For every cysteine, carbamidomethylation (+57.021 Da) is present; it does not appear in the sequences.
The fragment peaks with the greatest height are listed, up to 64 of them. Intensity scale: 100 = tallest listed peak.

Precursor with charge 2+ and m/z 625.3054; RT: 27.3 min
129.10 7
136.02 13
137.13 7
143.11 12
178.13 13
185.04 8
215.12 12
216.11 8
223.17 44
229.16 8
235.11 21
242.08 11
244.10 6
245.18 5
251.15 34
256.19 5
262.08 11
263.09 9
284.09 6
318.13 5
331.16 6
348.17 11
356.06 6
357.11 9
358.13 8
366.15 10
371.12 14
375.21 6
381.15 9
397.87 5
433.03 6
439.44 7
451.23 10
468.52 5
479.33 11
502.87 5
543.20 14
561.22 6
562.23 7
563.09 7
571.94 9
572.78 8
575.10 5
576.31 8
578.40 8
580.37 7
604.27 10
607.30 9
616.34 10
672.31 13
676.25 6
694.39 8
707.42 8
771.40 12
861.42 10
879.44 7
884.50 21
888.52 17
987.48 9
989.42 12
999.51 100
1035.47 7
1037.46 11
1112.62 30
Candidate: HIDLVEGDEGR[Label:13C(6)15N(4)] (99%)
Mods: a heavy SILAC label on R11 | Formula: C45[13C]6H82N12[15N]4O20 | Monoisotopic mass: 1248.5974 Da | Intensity explained: 51% | Bond coverage: 9 of 10 | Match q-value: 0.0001 | Taxon: Homo sapiens
Fragment annotation: 185.04 is y1+, 242.08 is y2+, 371.12 is y3+, 543.20 is y5+, 672.31 is y6+, 771.40 is y7+, 884.50 is y8+, 999.51 is y9+, 1112.62 is y10+, 251.15 is b2+, 366.15 is b3+, 479.33 is b4+, 578.40 is b5+, 707.42 is b6+, 879.44 is b8+, 348.17 is b3-H2O+, 861.42 is b8-H2O+, 223.17 is a2+, 451.23 is a4+, 616.34 is prec-H2O++

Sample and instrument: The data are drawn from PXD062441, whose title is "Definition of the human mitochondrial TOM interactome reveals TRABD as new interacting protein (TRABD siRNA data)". The specimen is from Homo sapiens. Digestion was done with trypsin. Peptides were fragmented with HCD and the spectra were recorded on Orbitrap Ascend. MS2 resolution: low (0.5 m/z tolerance).